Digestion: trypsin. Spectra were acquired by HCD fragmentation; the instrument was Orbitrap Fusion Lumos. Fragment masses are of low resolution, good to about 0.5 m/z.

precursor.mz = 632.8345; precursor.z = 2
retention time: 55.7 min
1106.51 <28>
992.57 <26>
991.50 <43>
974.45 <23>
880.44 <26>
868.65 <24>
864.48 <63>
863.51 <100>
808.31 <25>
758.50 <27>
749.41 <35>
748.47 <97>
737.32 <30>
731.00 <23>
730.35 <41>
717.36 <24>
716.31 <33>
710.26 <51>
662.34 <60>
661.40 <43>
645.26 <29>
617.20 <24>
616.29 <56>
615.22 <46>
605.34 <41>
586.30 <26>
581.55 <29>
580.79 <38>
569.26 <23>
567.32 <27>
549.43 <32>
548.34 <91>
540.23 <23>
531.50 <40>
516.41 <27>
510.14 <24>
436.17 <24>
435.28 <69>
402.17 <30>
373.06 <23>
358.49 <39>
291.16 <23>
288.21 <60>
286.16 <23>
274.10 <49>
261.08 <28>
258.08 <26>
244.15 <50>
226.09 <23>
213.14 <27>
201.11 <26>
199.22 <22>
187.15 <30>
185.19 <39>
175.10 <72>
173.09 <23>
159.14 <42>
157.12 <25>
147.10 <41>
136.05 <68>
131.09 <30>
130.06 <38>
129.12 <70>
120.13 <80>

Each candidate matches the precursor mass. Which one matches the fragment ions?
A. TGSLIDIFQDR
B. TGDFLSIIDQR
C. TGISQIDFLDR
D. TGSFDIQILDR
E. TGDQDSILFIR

E fits best.

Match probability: 0.90
Fragment assignments: 120.13 is imm(F), 157.12 is y1-H2O, 159.14 is b2, 175.10 is y1, 274.10 is b3, 288.21 is y2, 402.17 is b4, 435.28 is y3, 436.17 is y3 13C, 548.34 is y4, 549.43 is y4 13C, 586.30 is b6-H2O, 661.40 is y5, 748.47 is y6, 749.41 is y6 13C, 863.51 is y7, 864.48 is y7 13C, 991.50 is y8, 992.57 is y8 13C, 1106.51 is y9